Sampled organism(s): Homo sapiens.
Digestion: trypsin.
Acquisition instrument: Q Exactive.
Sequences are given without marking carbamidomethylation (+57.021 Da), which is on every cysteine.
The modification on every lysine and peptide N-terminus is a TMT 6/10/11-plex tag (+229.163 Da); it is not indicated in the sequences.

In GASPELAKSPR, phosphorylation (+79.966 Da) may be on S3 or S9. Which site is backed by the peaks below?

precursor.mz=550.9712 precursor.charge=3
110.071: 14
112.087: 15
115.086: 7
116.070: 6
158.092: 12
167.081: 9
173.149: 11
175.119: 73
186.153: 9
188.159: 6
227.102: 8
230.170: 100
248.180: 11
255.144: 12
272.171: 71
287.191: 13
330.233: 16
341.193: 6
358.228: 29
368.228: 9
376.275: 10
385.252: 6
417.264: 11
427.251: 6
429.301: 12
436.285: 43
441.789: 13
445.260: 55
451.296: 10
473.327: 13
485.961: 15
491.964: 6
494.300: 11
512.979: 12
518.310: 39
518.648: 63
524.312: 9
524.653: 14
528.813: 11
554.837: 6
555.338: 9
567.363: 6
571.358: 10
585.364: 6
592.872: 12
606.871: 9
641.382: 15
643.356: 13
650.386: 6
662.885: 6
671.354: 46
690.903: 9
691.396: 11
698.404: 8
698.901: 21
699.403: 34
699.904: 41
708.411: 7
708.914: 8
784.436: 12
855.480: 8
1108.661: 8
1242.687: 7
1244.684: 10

The modification is located at S9, i.e. GASPELAKS[Phospho]PR. The fragment evidence, b3 at 445.260, b5 at 671.354 and b6 at 784.436, agrees with S9 but not with S3.

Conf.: 99%
Matched peaks: y1 (175.119) | y2 (272.171) | b1 (287.191) | b2 (358.228) | b3 (445.260) | b5 (671.354) | b6 (784.436) | b7 (855.480) | b8(2+) (606.871) | y1-17 (158.092) | y2-17 (255.144) | y3-98 (341.193) | y6-98(2+) (441.789) | y8-98 (1108.661) | y8-98(2+) (554.837) | b3-18 (427.251) | b9-98(2+) (641.382) | a2 (330.233) | a3 (417.264) | a5 (643.356) | p-98(3+) (518.310) | internal PE (227.102) | internal AK (429.301) | imm. R-17 (112.087) | cleaved tag (230.170) | p-98(3+) M+1 (518.648)